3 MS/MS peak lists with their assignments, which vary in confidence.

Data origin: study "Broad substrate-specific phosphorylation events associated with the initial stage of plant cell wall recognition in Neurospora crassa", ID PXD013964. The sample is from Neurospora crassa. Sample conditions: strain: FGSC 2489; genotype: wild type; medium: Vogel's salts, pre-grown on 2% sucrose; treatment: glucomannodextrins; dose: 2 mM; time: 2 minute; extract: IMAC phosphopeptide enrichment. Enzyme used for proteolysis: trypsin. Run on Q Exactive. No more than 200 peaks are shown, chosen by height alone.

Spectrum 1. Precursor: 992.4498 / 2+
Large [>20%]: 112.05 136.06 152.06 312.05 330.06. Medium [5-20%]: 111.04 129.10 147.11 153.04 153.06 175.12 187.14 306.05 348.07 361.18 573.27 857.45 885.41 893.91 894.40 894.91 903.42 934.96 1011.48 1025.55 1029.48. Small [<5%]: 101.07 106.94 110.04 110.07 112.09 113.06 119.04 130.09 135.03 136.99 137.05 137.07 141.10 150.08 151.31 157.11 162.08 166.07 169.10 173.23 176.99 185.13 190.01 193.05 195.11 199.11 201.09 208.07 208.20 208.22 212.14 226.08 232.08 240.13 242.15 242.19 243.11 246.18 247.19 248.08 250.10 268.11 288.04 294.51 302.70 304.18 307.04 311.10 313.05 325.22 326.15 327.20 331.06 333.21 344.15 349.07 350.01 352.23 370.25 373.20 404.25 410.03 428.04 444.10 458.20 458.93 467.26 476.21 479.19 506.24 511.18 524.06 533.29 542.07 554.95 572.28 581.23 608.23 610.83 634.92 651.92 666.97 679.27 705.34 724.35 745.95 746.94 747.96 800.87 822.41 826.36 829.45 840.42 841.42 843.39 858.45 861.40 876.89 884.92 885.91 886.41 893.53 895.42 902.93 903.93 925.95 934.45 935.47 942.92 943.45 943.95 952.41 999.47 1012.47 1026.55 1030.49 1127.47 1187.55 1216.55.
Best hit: KLQNTNSAPASS(+79.97)GDEASVK
How sure: 45%
Also possible: KLQNTNSAPAS(+79.97)SGDEASVK (45%)
Peak annotations for the first candidate:
- imm. Q, 101.07
- y1-H2O, 129.10
- y1-NH3, 130.09
- y1, 147.11
- b2, 242.19
- y2, 246.18
- y2 13C, 247.19
- y3, 333.21
- b3-H2O, 352.23
- b3, 370.25
- y4, 404.25
- b4-NH3, 467.26
- y5, 533.29
- y7, 705.34
- b16^2+, 826.36
- b8-NH3, 840.42
- b8-NH3 13C, 841.42
- b8, 857.45
- b8 13C, 858.45
- y9-H3PO4, 861.40
- b10, 1025.55
- b10 13C, 1026.55
- y11-H3PO4, 1029.48
- y11-H3PO4 13C, 1030.49
- y11, 1127.47
- y13-H3PO4, 1187.55

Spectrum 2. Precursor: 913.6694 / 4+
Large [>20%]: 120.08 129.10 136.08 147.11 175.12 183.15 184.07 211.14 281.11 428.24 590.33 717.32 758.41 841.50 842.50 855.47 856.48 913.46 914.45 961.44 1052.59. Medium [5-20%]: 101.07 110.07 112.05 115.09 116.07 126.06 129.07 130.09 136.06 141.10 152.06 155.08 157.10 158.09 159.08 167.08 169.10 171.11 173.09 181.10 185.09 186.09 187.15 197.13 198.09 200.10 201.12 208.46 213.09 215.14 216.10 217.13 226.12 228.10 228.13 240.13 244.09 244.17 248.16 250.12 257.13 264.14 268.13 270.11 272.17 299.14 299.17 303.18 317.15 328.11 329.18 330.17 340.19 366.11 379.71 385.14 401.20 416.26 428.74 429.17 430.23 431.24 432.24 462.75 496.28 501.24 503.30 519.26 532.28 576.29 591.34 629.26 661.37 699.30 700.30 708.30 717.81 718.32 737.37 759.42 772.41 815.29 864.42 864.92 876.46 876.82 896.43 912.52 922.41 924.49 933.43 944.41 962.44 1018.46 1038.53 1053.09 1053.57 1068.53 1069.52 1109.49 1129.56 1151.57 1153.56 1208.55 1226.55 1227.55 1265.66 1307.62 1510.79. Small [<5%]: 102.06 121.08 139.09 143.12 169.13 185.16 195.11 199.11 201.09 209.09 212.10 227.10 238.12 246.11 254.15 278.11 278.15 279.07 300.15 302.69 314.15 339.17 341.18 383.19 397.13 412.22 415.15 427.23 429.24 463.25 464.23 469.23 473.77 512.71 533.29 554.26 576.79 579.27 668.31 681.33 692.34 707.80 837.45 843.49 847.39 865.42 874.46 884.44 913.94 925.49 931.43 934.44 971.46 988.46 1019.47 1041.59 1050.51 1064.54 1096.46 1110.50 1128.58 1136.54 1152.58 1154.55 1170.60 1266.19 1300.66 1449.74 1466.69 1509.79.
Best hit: QRTDTDPFGPDDSLTGSAILGGAQDNS(+79.97)PPASSLQR
How sure: 85%
Also possible: nothing close
Peak annotations:
- a1, 101.07
- imm. F, 120.08
- imm. F 13C, 121.08
- int GA, 129.07
- int PA-CO, 141.10
- int LG-CO, 143.12
- int GP, 155.08
- y1-NH3, 158.09
- int TG, 159.08
- int PA, 169.10
- int LG, 171.11
- y1, 175.12
- int DP-CO, 185.09
- int GGA, 186.09
- int LT-CO, 187.15
- int PP, 195.11
- int LT-H2O, 197.13
- int GSA-H2O, 198.09
- int AQ, 200.10
- int SL, 201.12
- int DP, 213.09
- int LT, 215.14
- int GSA, 216.10
- int TGS-H2O, 228.10
- int LGG, 228.13
- int QD, 244.09
- int TGS, 246.11
- int GPD, 270.11
- int LGGA, 299.17
- y2, 303.18
- int GGAQ, 314.15
- int TGSA, 317.15
- int PDD, 328.11
- int SLQ, 329.18
- y7^2+, 379.71
- int GPDD, 385.14
- int PDDS, 415.15
- y3, 416.26
- y8^2+, 428.24
- y8^2+ 13C, 428.74
- int AQDN, 429.17
- y8^2+ 13C2, 429.24
- y9-H3PO4^2+, 462.75
- y9-H3PO4^2+ 13C, 463.25
- b4, 501.24
- y4, 503.30
- y5, 590.33
- y5 13C, 591.34
- int PFGPDD, 629.26
- y6, 661.37
- b6-H2O, 699.30
- b6-H2O 13C, 700.30
- b13-H2O^2+, 707.80
- b6, 717.32
- b6 13C, 718.32
- y7, 758.41
- y7 13C, 759.42
- y8-H2O, 837.45
- y8, 855.47
- y8 13C, 856.48
- b18-H2O^2+, 922.41
- y9-H3PO4, 924.49
- y9-H3PO4 13C, 925.49
- b8-NH3, 944.41
- b8, 961.44
- b8 13C, 962.44
- b9, 1018.46
- b9 13C, 1019.47
- y10-H3PO4, 1038.53
- y11-H3PO4, 1153.56
- y15-H3PO4, 1466.69

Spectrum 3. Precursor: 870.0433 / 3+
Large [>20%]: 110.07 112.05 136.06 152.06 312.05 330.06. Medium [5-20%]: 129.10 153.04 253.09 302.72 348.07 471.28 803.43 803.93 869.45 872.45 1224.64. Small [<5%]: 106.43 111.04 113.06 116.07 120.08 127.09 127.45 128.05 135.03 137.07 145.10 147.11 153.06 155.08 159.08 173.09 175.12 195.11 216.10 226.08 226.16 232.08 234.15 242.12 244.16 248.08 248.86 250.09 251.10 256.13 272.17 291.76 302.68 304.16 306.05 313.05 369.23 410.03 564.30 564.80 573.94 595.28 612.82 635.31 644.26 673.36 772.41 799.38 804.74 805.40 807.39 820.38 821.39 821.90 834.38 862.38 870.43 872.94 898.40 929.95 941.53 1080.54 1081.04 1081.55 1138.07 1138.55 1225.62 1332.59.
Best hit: HDS(+79.97)TIDSS(+79.97)PQRPPPAQVTSSQGR
How sure: 35%
Also possible: HDS(+79.97)TIDS(+79.97)SPQRPPPAQVTSSQGR (20%); HDST(+79.97)IDSS(+79.97)PQRPPPAQVTSSQGR (10%); HDSTIDS(+79.97)S(+79.97)PQRPPPAQVTSSQGR (10%)
Peak annotations for the first candidate:
- imm. H, 110.07
- y1, 175.12
- b2, 253.09
- y11^2+, 564.30
- y11^2+ 13C, 564.80
- y12^2+, 612.82
- y6, 635.31
- y15^2+, 803.43
- y15^2+ 13C, 803.93
- y12, 1224.64